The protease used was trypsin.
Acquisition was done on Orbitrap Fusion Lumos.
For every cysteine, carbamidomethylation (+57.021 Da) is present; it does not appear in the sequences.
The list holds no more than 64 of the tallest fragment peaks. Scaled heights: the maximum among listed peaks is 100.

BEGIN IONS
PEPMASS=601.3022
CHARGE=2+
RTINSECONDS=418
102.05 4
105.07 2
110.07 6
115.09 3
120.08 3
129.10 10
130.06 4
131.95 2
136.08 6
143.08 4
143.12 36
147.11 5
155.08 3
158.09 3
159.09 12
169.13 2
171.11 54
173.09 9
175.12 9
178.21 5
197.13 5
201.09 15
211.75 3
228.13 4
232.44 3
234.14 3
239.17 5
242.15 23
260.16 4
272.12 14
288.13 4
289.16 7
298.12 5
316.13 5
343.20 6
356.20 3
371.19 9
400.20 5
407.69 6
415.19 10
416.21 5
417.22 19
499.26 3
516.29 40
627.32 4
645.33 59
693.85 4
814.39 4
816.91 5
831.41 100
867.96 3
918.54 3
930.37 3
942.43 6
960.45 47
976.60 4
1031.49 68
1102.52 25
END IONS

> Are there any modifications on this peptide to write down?
None.

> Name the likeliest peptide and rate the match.
VAAEWEVQNR (0.99)

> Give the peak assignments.
102.05 is immonium E; 115.09 is internal AA-CO; 143.08 is internal AA; 143.12 is a2+; 158.09 is y1-NH3+; 159.09 is immonium W; 171.11 is b2+; 173.09 is internal AE-CO; 175.12 is y1+; 201.09 is internal AE; 228.13 is internal VQ; 242.15 is b3+; 272.12 is internal AAE; 288.13 is internal EW-CO; 289.16 is y2+; 298.12 is internal EW-H2O; 316.13 is internal EW; 343.20 is a4+; 371.19 is b4+; 400.20 is y3-NH3+; 407.69 is y6-NH3++; 416.21 is y6++; 417.22 is y3+; 499.26 is y4-NH3+; 516.29 is y4+; 627.32 is y5-H2O+; 645.33 is y5+; 814.39 is y6-NH3+; 831.41 is y6+; 942.43 is y7-H2O+; 960.45 is y7+; 1031.49 is y8+; 1102.52 is y9+

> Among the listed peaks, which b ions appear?
b2, b3 and b4.

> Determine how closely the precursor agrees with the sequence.
The theoretical value, m/z 601.3016, yields a relative error of +0.9 ppm.

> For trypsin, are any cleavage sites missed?
Count: 0.